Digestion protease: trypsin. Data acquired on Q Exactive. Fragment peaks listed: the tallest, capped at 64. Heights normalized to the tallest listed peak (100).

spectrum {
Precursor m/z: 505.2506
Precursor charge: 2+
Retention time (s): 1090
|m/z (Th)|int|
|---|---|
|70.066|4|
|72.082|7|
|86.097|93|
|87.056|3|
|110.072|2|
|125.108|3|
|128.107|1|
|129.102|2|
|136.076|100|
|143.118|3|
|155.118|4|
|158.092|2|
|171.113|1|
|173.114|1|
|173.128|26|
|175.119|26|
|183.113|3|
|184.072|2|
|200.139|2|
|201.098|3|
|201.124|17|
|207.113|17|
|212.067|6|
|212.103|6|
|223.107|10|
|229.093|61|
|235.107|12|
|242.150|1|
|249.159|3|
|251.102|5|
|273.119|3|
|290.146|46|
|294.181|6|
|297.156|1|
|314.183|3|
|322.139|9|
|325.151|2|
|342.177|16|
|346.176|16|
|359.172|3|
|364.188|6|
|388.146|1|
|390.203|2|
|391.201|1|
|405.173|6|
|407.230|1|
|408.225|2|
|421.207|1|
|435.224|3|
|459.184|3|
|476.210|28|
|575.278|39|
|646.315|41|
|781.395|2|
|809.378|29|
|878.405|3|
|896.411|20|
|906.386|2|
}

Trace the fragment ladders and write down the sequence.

The neutral mass is 1008.487 Da for the 2+ precursor at m/z 505.2506.

y series, C-terminal residue first, counted from water plus a proton (19.018):
y1 175.119: +156.101 = R
y2 290.146: +115.027 = D
y3 405.173: +115.027 = D
y4 476.210: +71.037 = A
y5 575.278: +99.068 = V
y6 646.315: +71.037 = A
y7 809.378: +163.063 = Y
y8 896.411: +87.033 = S
From the final y ion to the full peptide (MH+): 113.08 = L/I

b series, N-terminal residue first, counted from a proton (1.007):
b2 201.124: +200.117 = possibly L/I + S, or T + V (order not shown)
b3 364.188: +163.064 = Y
b4 435.224: +71.036 = A

Peptide match LSYAVADDR; calc. mass 1008.488 Da. The mass differences alone cannot distinguish L from I.

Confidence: 0.99
Interpreted peaks:
mz,ion
136.076,imm(Y)
86.097,imm(L/I)
290.146,y2
646.315,y6
575.278,y5
809.378,y7
476.210,y4
175.119,y1
173.128,a2
896.411,y8
207.113,YA-CO internal
201.124,b2
346.176,b3-H2O
235.107,YA internal
223.107,SY-CO internal
322.139,SYA internal
72.082,imm(V)
364.188,b3
405.173,y3
251.102,SY internal
435.224,b4
183.113,b2-H2O
143.118,AV-CO internal
459.184,y4-NH3
878.405,y8-H2O
273.119,y2-NH3
158.092,y1-NH3
171.113,AV internal
407.230,a4
421.207,SYAV internal
388.146,y3-NH3
242.150,AVA internal